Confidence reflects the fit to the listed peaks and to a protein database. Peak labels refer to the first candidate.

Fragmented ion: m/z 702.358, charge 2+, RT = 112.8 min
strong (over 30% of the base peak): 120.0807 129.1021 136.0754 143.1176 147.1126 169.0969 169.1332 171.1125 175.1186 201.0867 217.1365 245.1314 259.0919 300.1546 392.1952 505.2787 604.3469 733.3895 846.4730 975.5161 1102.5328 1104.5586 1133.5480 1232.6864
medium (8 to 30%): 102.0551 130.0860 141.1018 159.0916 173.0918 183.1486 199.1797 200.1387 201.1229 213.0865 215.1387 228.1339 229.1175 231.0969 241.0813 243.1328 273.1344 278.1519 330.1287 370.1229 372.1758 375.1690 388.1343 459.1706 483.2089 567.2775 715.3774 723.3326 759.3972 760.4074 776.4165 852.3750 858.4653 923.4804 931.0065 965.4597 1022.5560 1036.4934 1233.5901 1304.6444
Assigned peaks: 171.1125 [b2] | 733.3895 [y6] | 143.1176 [a2] | 505.2787 [y4] | 846.4730 [y7] | 129.1021 [y1-H2O] | 604.3469 [y5] | 392.1952 [y3] | 1104.5586 [y9] | 975.5161 [y8] | 201.0867 [internal AE] | 259.0919 [internal EE] | 147.1126 [y1] | 300.1546 [b3] | 241.0813 [internal EE-H2O] | 1304.6444 [y11] | 1233.5901 [y10] | 173.0918 [internal AE-CO] | 278.1519 [y2] | 102.0551 [E immonium] | 375.1690 [y3-NH3] | 200.1387 [internal LN-CO] | 243.1328 [internal EI] | 330.1287 [internal AEE] | 229.1175 [internal EV] | 130.0860 [y1-NH3] | 228.1339 [internal LN] | 459.1706 [internal AEEE] | 201.1229 [internal EV-CO] | 215.1387 [internal EI-CO] | 231.0969 [internal EE-CO] | 388.1343 [internal EEE] | 715.3774 [y6-H2O] | 370.1229 [internal EEE-H2O] | 372.1758 [internal EEI]
Peptide: VAEEEIEVLNMK - 99%
Molecular formula: C60H102N14O22S
Bond coverage: 11 of 11
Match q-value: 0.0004
Observed mass: 1402.701 Da

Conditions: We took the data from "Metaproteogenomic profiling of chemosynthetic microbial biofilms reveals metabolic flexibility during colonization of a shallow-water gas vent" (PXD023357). Recorded for this sample: organism: microbial mat metagenome (Epsilon- and Gammaproteobacteria); material: filamentous microbial biofilm; setting: shallow-water marine gas vent, about 3 m depth; extract: total protein, Laemmli buffer and urea, in-gel trypsin digest; method: label-free nanoLC-MS/MS, C18, Q Exactive HF, data-dependent acquisition. The proteins underwent trypsin digestion.